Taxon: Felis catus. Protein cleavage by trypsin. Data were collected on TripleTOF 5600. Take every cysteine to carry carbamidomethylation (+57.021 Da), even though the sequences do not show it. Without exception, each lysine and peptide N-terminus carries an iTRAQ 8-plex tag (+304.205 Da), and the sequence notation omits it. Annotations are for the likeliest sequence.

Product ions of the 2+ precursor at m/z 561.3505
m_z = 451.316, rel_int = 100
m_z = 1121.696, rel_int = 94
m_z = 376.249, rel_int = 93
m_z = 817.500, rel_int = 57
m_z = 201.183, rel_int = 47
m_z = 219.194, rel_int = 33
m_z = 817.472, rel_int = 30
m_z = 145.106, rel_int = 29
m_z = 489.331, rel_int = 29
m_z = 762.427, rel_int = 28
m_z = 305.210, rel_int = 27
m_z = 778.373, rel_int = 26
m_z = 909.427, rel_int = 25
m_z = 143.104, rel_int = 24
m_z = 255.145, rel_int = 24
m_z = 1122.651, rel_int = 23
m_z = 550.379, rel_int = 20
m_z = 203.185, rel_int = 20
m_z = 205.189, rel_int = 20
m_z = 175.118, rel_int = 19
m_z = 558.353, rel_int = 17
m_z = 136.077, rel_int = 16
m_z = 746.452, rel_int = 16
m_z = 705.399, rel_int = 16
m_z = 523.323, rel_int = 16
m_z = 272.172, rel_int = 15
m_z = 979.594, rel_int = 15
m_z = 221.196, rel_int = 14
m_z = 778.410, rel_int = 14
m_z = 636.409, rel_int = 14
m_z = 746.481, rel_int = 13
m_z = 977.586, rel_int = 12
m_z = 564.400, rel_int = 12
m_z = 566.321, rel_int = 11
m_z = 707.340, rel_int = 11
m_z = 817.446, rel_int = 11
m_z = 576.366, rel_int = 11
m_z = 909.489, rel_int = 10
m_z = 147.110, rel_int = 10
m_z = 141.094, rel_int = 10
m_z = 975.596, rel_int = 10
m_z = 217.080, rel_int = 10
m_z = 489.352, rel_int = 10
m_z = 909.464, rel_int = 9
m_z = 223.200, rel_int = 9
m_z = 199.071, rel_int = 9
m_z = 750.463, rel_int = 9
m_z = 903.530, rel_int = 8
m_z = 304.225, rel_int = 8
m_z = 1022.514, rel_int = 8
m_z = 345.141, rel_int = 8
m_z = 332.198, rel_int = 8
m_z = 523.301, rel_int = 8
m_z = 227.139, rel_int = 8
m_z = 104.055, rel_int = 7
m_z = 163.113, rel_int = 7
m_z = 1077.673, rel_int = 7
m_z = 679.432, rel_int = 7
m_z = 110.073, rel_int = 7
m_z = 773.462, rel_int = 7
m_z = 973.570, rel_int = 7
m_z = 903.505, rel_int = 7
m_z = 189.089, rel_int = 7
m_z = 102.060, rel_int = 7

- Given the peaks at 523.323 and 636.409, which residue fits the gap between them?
  The residue matching the gap of 113.086 is leucine or isoleucine (L/I), residue mass 113.084.

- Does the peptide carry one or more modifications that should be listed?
  No, there is none to report.

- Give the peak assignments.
  175.118 y1 +R | 272.172 y2 +P | 746.452 y6 | 376.249 b1 +A | 523.323 b2 +F | 636.409 b3 +L | 255.145 y2-NH3 | 1121.696 precursor | 305.210 tag ion

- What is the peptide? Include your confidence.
  AFLLTPR (prob. 98%)
Likely interfering peptide: AISEGFQSEQLAEVK, charge 4, m/z 561.81; its peaks: 451.316 y1 | 489.331 b2 | 576.366 b3 | 679.432 y3 | 750.463 y4 | 762.427 b5